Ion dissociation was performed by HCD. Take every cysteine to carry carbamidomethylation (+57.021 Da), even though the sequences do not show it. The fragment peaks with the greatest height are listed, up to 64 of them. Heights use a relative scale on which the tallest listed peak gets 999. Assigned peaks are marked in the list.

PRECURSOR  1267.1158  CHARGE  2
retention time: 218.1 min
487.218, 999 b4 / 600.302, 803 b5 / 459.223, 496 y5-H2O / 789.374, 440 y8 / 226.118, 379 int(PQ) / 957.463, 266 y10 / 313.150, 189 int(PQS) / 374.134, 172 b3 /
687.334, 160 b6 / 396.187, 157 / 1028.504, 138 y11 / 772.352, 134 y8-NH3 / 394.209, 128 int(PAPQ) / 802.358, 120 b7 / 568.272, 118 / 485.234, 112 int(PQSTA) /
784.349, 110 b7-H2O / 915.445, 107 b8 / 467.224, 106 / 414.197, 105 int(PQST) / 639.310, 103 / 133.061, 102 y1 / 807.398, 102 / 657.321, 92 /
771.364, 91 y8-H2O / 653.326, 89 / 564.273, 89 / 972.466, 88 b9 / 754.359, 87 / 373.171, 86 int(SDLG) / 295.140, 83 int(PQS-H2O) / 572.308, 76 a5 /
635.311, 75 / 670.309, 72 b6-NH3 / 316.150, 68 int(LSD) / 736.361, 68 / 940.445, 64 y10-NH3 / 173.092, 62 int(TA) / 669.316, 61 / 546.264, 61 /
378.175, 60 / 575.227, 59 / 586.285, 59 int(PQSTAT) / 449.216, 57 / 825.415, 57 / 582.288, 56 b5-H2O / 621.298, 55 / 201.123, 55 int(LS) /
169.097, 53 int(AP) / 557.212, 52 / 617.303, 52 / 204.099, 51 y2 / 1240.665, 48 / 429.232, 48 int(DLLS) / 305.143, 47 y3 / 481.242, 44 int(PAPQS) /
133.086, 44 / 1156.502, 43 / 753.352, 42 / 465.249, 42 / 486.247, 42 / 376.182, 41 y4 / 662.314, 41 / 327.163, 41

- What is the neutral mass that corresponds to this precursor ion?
  The m/z less the proton mass (1.00728), all multiplied by 2, is 2532.217 Da.

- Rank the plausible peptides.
  (-17.03)-QFDLLSDLGSDIFAAPAPQSTATAN
Confidence: firm
Next best: none found